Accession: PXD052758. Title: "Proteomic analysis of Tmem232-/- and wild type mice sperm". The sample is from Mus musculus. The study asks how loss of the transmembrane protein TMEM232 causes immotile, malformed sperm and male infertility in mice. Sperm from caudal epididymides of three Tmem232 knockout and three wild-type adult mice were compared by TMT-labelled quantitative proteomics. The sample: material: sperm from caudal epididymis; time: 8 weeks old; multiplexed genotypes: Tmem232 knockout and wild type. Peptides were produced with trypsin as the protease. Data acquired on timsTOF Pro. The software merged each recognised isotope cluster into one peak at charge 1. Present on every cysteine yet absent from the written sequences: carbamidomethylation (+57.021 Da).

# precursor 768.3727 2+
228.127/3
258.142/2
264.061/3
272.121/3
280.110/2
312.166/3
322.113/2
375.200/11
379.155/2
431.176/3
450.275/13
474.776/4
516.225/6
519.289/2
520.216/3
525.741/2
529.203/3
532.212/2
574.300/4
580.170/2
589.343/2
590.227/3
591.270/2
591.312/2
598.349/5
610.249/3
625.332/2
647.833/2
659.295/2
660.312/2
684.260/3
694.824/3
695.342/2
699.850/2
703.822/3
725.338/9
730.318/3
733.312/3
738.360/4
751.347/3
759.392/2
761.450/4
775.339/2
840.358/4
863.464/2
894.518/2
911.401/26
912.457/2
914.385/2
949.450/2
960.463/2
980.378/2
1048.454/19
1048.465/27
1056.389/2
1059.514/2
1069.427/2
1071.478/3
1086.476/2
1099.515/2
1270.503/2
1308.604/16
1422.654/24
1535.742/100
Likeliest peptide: INFLHADCDKFR
Chance of being right: 99%
Other candidates: none in contention
Mods: only the fixed ones
Chemical formula: C68H102N20O19S
Precursor mass error: -2.8 ppm
Bonds covered: 8 of 11
Protein: Endoplasmic reticulum resident protein 44 (Erp44, Q9D1Q6)
Peptide ends: one end was not made by the enzyme
Order not shown by the fragments: C8-D9, K10-R12
Marked peaks: 375.200 b3; 450.275 y3; 516.225 y8-NH3 2+; 725.338 y5; 840.358 y6; 911.401 y7; 1048.465 y8; 1069.427 b9-NH3; 1086.476 b9; 1308.604 y10; 1422.654 y11; 1535.742 precursor